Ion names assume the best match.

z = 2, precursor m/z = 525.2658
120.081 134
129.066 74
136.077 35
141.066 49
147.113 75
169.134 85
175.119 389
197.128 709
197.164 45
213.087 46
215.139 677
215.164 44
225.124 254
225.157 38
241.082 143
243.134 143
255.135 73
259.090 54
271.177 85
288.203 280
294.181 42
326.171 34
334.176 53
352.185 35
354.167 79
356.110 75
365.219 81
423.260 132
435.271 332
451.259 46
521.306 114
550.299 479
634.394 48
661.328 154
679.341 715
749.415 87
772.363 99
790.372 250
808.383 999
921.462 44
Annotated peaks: 175.119 [y1]; 288.203 [y2]; 435.271 [y3]; 550.299 [y4]; 679.341 [y5]; 921.462 [y7]; 271.177 [y2-NH3]; 661.328 [y5-H2O]; 241.082 [b2-NH3]; 354.167 [b3-NH3]; 120.081 [imm(F)]
Candidate: QELEDFLR
Reliability: 60%
Could also be: QLEEDFLR 35%
Neutral mass: 1048.517 Da

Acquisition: The sample originates from Rattus norvegicus. Sample conditions: material: decellularized polycaprolactone fiber reinforced biotube. Peptides were produced with trypsin as the protease. Instrument: Orbitrap Fusion, HCD.